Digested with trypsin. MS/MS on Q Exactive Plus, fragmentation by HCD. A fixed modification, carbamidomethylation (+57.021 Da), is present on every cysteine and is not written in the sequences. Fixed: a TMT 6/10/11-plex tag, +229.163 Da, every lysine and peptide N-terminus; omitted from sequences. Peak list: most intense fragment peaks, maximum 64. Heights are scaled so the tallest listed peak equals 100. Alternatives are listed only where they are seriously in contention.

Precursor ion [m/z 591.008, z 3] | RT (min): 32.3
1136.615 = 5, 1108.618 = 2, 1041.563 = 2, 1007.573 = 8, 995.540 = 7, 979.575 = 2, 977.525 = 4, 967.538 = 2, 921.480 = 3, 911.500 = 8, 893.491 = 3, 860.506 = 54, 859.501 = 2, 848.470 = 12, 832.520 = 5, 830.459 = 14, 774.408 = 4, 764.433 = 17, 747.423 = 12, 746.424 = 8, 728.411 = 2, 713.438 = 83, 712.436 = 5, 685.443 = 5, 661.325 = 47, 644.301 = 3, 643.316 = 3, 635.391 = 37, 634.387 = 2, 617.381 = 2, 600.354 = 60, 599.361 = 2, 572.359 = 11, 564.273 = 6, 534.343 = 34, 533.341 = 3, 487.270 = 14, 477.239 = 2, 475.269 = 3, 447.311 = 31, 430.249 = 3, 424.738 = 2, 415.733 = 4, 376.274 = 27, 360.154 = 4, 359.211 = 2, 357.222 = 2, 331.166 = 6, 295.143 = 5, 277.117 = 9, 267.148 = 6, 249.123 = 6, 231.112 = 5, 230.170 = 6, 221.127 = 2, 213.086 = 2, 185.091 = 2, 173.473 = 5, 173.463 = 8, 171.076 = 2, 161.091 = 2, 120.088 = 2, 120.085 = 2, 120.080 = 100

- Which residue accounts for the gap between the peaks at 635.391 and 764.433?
  The gap comes to 129.042. The residue that fits is glutamate (E), residue mass 129.043.

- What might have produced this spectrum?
  EAGLLFFETSAK
Estimated confidence: confident, 99%

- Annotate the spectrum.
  [(120.08, "imm F"), (230.17, "intact tag"), (249.12, "internal FE-CO"), (267.15, "internal FF-CO"), (277.12, "internal FE"), (295.14, "internal FF"), (359.21, "b1"), (376.27, "y1"), (430.25, "b2"), (447.31, "y2"), (487.27, "b3"), (534.34, "y3"), (572.36, "a4"), (600.35, "b4"), (617.38, "y4-H2O"), (635.39, "y4"), (685.44, "a5"), (713.44, "b5"), (746.42, "y5-H2O"), (764.43, "y5"), (860.51, "b6"), (893.49, "y6-H2O"), (911.50, "y6"), (979.58, "a7"), (1007.57, "b7"), (1136.62, "b8")]
Probable second peptide in the scan: AEGIFTFLPSSQSR (3+, m/z 590.32): y4 477.24, y5 564.27, y6 661.33, b5 747.42, y7 774.41, b6 848.47, y8 921.48, b7 995.54, b8 1108.62